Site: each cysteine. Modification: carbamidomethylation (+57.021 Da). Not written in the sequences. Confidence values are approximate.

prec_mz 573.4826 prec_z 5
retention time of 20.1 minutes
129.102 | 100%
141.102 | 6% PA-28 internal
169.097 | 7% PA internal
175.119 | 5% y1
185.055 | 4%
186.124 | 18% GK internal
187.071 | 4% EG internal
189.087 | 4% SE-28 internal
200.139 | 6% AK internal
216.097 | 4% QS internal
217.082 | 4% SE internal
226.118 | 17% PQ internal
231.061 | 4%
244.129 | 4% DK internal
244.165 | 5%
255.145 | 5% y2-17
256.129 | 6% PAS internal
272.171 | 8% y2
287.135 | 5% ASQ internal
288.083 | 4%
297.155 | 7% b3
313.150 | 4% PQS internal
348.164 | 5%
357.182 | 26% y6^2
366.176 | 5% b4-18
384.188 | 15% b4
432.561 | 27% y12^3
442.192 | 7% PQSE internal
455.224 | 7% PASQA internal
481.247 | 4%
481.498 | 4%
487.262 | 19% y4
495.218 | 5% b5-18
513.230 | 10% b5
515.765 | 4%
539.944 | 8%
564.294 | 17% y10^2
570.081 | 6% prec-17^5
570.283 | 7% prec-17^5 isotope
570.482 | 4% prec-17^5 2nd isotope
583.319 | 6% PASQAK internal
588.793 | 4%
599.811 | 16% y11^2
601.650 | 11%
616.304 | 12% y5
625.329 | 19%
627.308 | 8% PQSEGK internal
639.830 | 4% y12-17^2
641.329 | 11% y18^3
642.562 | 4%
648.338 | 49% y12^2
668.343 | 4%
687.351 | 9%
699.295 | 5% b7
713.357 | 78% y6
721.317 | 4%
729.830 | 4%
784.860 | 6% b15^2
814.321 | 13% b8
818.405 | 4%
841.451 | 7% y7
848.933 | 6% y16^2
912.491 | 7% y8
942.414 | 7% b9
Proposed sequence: (-17.03)-QGKSEGEDKPQSEGKPASQAKPESQPR
Assignment confidence: 0.99
Formula: C118H191N37O46; Calculated mass: 2862.3744 Da; Share of listed intensity explained: 71%; Bond coverage: 17 of 26; From protein: Transcription elongation factor A protein-like 5 (TCEAL5, Q5H9L2); Location: 75-101; Protein's organism: Homo sapiens; Observed mass: 2862.377 Da; Residues the ladder does not order: Q1-K3, G6-E7, P10-Q11, S12-K15, S18-Q19, S24-Q25

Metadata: Sample source (organism): Homo sapiens. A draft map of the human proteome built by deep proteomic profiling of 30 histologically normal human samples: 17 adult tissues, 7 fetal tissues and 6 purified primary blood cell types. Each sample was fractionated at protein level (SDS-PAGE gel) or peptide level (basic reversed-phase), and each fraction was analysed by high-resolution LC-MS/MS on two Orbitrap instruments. Sample conditions: clinical group: histologically normal; time: fetal; material: liver; extract: basic reversed-phase peptide fractionation; method: basic reversed-phase fractionation, LTQ Orbitrap Elite; fraction: 20. Proteolytic enzyme: trypsin. Peptides were fragmented with HCD.